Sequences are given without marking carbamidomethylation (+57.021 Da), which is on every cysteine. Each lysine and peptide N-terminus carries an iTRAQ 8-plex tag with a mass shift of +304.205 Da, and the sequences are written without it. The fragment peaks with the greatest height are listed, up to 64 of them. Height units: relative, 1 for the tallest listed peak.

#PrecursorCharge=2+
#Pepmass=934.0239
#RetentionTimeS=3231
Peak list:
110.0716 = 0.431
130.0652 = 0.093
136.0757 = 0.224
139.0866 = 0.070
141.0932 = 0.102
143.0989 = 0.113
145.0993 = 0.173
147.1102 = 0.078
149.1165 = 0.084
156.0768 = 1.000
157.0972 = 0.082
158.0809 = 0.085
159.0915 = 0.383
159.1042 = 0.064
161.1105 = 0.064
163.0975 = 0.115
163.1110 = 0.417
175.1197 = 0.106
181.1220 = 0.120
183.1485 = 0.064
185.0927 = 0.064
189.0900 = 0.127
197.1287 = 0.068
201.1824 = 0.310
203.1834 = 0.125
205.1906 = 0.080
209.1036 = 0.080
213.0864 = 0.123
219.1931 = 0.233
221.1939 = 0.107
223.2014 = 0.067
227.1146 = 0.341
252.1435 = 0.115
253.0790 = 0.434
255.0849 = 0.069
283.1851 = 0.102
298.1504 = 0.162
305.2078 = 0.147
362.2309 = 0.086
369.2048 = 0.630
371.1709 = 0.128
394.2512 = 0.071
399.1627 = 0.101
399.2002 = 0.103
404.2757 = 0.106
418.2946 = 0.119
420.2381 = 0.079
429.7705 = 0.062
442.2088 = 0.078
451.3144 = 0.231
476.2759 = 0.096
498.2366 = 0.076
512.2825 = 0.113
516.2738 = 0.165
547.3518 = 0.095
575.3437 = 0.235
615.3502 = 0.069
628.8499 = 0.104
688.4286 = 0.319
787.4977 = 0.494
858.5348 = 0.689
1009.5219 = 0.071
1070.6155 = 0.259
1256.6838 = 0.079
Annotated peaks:
156.0768	y1
227.1146	y2
298.1504	y3
399.2002	y4
512.2825	y5
1009.5219	y9
362.2309	b1
476.2759	b3
575.3437	b4
688.4286	b5
787.4977	b6
858.5348	b7
1070.6155	b9
1256.6838	b10
209.1036	y2-H2O
547.3518	a4
157.0972	internal GV
185.0927	internal PD-CO
213.0864	internal PD
498.2366	internal PDWV
110.0716	immonium H
159.0915	immonium W
Peptide matches:
- GGGVLVAPDWVLTAAH [99%]
Elemental formula: C79[13C]7H135N22[15N]O23
Calculated monoisotopic mass: 1866.0306 Da
Precursor error: +1.4 ppm
Intensity explained: 48%
Taxon: Penaeus vannamei
Measured neutral mass: 1866.033 Da
Stretches of unproven order: P8-D9

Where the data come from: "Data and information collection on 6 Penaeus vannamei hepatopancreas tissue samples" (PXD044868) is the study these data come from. This one is from Penaeus vannamei. Sample conditions: material: hepatopancreas; treatment: white spot syndrome virus infection; time: 12 h post infection. The digest was prepared with trypsin. The peptides were measured on Q Exactive HF.